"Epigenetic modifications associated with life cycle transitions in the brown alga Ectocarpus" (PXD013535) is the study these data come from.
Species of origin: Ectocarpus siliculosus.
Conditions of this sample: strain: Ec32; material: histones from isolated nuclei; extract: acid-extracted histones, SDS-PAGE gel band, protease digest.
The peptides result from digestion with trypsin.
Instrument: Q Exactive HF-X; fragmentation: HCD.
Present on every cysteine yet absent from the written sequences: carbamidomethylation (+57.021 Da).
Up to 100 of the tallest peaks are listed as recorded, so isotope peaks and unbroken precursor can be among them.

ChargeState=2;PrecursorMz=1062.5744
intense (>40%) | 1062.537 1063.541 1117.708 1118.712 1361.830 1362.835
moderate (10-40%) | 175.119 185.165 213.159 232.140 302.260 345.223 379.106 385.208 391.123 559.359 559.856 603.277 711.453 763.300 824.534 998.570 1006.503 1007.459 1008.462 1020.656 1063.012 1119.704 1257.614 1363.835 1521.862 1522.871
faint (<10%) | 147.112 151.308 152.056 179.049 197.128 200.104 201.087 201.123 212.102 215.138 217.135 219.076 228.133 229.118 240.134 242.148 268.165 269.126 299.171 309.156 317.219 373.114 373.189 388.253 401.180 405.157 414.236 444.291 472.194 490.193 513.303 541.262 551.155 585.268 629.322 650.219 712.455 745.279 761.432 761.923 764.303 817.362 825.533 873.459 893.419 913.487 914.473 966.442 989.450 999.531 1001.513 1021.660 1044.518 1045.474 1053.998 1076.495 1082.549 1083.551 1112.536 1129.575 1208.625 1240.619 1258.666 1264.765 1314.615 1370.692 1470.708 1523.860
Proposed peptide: LVGDW[Dioxidation]CPFPPVLGPLVLGR
Posterior probability: 0.90
Modified residues: dioxidation on W5
Formula: C100H154N24O25S
Monoisotopic mass: 2123.1238 Da
Matched intensity: 57%
Source protein: Ferredoxin component (Esi_0059_0038, D8LQ48)
Position in protein: 125-143
Precursor neutral mass: 2123.134 Da
Explained peaks: 175.12 y1; 185.17 a2; 197.13 int. PV; 213.16 b2; 232.14 y2; 268.17 int. LGP; 345.22 y3; 379.11 int. W[Dioxidation]C; 385.21 b4; 391.12 int. GDW[Dioxidation]; 405.16 int. CPF; 444.29 y4; 490.19 int. VGDW[Dioxidation]; 551.16 int. GDW[Dioxidation]C; 559.36 y11²⁺; 559.86 y11²⁺ isotope; 585.27 b5-H2O; 603.28 b5; 711.45 y7; 712.46 y7 isotope; 761.43 y14²⁺; 763.30 b6; 764.30 b6 isotope; 824.53 y8; 825.53 y8 isotope; 1020.66 y10; 1021.66 y10 isotope; 1117.71 y11; 1118.71 y11 isotope; 1264.77 y12; 1361.83 y13; 1362.84 y13 isotope; 1363.84 y13 2nd isotope; 1470.71 b13; 1521.86 y14; 1522.87 y14 isotope